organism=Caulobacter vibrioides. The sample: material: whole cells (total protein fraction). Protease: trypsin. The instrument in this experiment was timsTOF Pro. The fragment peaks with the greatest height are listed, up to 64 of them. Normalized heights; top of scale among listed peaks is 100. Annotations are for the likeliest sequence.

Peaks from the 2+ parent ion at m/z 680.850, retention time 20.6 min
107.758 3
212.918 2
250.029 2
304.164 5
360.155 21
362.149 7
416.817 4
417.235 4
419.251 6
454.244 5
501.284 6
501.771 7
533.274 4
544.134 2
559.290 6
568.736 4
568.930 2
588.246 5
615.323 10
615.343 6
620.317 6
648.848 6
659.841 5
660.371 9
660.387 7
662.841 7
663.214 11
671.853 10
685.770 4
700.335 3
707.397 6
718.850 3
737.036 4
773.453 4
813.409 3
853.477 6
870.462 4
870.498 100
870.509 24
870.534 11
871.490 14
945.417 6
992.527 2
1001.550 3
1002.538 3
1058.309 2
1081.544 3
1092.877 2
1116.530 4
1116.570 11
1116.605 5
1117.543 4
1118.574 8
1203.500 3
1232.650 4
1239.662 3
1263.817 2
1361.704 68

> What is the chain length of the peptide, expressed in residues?
Peptide length = 11 residues.

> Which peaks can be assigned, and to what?
y2 +ER at 304.16; y5 +KDI at 660.37; y6 +L at 773.45; y7 +P at 870.51; y8 +M at 1001.55; y8++ at 501.28; y9 +D at 1116.57; y10++ +L at 615.32; b3 +MLD at 360.16; b5 +MP at 588.25; y7-NH3 at 853.48; p-H2O++ at 671.85

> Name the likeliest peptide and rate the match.
MLDMPLKDIER (99%)

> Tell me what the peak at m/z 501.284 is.
The peak at m/z 501.284 is y8++: the last 8 residues (MPLKDIER), charge 2+.

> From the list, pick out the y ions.
y2, y5, y6, y7, y8, y9 and y10.

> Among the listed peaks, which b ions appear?
b3 and b5.